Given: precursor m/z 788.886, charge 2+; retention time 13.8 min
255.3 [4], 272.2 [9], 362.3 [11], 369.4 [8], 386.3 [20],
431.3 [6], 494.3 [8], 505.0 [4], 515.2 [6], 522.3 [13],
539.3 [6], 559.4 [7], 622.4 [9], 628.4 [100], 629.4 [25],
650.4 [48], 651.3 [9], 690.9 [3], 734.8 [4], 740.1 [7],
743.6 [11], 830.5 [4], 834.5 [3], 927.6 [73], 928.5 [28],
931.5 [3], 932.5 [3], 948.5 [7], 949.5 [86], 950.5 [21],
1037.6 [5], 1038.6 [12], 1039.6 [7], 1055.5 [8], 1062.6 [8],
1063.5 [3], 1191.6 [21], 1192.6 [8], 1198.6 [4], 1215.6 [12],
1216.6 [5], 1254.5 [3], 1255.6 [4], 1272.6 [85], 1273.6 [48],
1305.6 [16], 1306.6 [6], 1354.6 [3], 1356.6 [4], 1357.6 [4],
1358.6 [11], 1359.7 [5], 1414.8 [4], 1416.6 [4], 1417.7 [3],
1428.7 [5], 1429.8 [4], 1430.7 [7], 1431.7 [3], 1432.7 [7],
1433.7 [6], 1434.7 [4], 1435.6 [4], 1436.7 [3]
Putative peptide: (+304.21)-GC(+57.02)QPSDIENPR, almost certain
Mods: an iTRAQ 8-plex tag on the N-terminus and carbamidomethylation on C2 | Elemental formula: C57[13C]7H105N20[15N]O23S | Theoretical neutral mass: 1575.7618 Da | Measured neutral mass: 1575.757 Da
Annotation:
255.3 [4] "y2-NH3", 272.2 [9] "y2", 362.3 [11] "b1", 369.4 [8] "?", 386.3 [20] "y3",
431.3 [6] "?", 494.3 [8] "a2", 505.0 [4] "?", 515.2 [6] "y4", 522.3 [13] "b2",
539.3 [6] "?", 559.4 [7] "?", 622.4 [9] "a3", 628.4 [100] "y5", 629.4 [25] "y5+i",
650.4 [48] "b3", 651.3 [9] "b3+i", 690.9 [3] "?", 734.8 [4] "?", 740.1 [7] "?",
743.6 [11] "?", 830.5 [4] "y7", 834.5 [3] "b5", 927.6 [73] "y8", 928.5 [28] "y8+i",
931.5 [3] "b6-H2O", 932.5 [3] "?", 948.5 [7] "?", 949.5 [86] "b6", 950.5 [21] "b6+i",
1037.6 [5] "y9-H2O", 1038.6 [12] "y9-NH3", 1039.6 [7] "y9-NH3+i", 1055.5 [8] "y9", 1062.6 [8] "b7",
1063.5 [3] "b7+i", 1191.6 [21] "b8", 1192.6 [8] "b8+i", 1198.6 [4] "y10-NH3", 1215.6 [12] "y10",
1216.6 [5] "y10+i", 1254.5 [3] "?", 1255.6 [4] "?", 1272.6 [85] "?", 1273.6 [48] "?",
1305.6 [16] "b9", 1306.6 [6] "b9+i", 1354.6 [3] "?", 1356.6 [4] "?", 1357.6 [4] "?",
1358.6 [11] "?", 1359.7 [5] "?", 1414.8 [4] "?", 1416.6 [4] "?", 1417.7 [3] "?",
1428.7 [5] "?", 1429.8 [4] "?", 1430.7 [7] "?", 1431.7 [3] "?", 1432.7 [7] "?",
1433.7 [6] "?", 1434.7 [4] "?", 1435.6 [4] "?", 1436.7 [3] "?"

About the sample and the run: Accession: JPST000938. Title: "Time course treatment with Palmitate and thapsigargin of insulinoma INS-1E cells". The sample was taken from Rattus rattus. Recorded for this sample: material: INS-1E insulinoma cells; strain: INS-1E. The digesting enzyme was trypsin. The instrument in this experiment was LTQ Orbitrap Velos; ions were fragmented by CID. Fragment m/z values are accurate only to about 0.5.